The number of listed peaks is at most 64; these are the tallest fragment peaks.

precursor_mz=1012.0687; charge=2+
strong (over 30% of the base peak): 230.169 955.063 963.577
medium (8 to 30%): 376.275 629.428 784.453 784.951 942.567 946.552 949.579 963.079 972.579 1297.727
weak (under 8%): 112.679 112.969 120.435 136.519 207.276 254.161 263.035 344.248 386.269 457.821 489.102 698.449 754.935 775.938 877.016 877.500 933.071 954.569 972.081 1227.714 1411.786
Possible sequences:
- [TMT6plex]-RK[TMT6plex]PEEES[Phospho]PRK[TMT6plex]: 0.90
PTMs: a TMT 6/10/11-plex tag on the N-terminus, a TMT 6/10/11-plex tag on K2, phosphorylation on S7 and a TMT 6/10/11-plex tag on K10
Molecular formula: C76[13C]12H151N21[15N]3O27P
Theoretical neutral mass: 2022.1232 Da
Precursor error: -0.2 ppm
Explained intensity: 22%
Stretches of unproven order: K2-E6, P8-R9
Explained peaks: 376.275 y1, 629.428 y3, 386.269 b1, 1227.714 b6, 698.449 y4-H3PO4, 963.079 precursor-H3PO4++, 230.169 intact tag

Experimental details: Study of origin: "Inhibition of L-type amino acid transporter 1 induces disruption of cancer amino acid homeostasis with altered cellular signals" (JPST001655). In terms of species, the sample is from Homo sapiens. Sample conditions: material: biliary tract cancer cells; strain: KKU-100; time: 15 min; extract: Fe(III)-IMAC phosphopeptide enrichment. Protease used: trypsin. The spectra were recorded on Q Exactive.